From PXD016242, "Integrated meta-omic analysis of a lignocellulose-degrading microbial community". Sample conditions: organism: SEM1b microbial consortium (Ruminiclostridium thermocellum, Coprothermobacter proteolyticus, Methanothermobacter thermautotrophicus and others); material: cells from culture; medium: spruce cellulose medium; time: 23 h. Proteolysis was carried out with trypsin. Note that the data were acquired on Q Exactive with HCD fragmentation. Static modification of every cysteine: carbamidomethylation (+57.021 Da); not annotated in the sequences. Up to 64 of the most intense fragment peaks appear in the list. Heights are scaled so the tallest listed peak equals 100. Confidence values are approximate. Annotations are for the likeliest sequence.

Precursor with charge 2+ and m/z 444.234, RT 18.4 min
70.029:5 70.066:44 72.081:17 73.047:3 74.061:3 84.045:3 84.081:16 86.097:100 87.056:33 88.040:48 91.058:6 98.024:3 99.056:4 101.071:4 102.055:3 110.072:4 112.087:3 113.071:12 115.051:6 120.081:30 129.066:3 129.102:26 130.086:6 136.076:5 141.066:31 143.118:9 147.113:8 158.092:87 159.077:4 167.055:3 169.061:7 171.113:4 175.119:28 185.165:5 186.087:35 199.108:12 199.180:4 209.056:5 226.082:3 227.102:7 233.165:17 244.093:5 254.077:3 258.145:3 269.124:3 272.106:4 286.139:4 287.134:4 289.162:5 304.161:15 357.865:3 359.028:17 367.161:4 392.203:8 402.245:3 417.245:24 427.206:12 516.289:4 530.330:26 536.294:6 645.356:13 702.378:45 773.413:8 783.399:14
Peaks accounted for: {"y1 +R": 175.119, "y2 +E": 304.161, "y3 +I": 417.245, "y4 +L": 530.330, "y5 +D": 645.356, "y6 +G": 702.378, "y7 +A": 773.413, "b2 +NA": 186.087, "y2-NH3": 287.134, "b2-NH3": 169.061, "b3-NH3": 226.082, "a1": 87.056, "a2": 158.092, "AG-CO internal": 101.071, "AG internal": 129.066, "AGD internal": 244.093, "GDL internal": 286.139, "imm E-H2O": 84.045, "imm L/I": 86.097, "imm D": 88.040, "imm E": 102.055, "imm R-NH3": 112.087}
Ranked matches:
- NAGDLIER	very strong
Molecular formula: C36H62N12O14 | Calculated mass: 886.4508 Da | Explained intensity: 56% | Species: Acetivibrio thermocellus | Order not shown by the fragments: none